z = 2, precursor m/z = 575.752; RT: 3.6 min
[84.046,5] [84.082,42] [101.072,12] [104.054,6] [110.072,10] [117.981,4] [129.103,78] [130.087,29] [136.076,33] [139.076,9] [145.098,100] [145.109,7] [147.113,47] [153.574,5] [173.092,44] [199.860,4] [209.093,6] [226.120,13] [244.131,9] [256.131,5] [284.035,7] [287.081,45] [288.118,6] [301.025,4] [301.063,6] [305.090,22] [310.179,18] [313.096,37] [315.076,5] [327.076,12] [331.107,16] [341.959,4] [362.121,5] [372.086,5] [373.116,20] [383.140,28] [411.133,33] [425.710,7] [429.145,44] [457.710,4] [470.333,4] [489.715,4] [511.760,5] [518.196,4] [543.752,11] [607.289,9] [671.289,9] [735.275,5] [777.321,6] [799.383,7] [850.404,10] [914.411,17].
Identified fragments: y(1) at 147.11, y(2) at 310.18, y(5) at 735.28, y(7)++ at 489.72, b(2) at 173.09, b(3) at 288.12, y(1)-H2O at 129.10, y(1)-NH3 at 130.09, y(5)-CH4SO at 671.29, y(6)-CH4SO at 799.38, y(7)-CH4SO at 914.41, y(7)-CH4SO++ at 457.71, a(2) at 145.10, p-CH4SO++ at 543.75, K-NH3 immonium at 84.08, M immonium at 104.05, Y immonium at 136.08
Possible sequences:
  TADKM(+15.99)M(+15.99)MYK, uncertain, 45%
  TADKM(+15.99)MM(+15.99)YK, outside chance, 30%
  TADKMM(+15.99)M(+15.99)YK, outside chance, 25%
Protein: Glutamine synthetase (glnA, A0A0K2G9R8)

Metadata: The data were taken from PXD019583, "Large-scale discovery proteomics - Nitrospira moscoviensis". Sampled organism(s): Nitrospira moscoviensis. Recorded for this sample: strain: M-1; genome: NZ_CP011801.1; material: cells; medium: NOB mineral salts medium with nitrite; setting: membrane bioreactor, steady state; extract: membrane protein fraction (DDM solubilised). Digestion protease: trypsin. Note that the instrument was Q Exactive.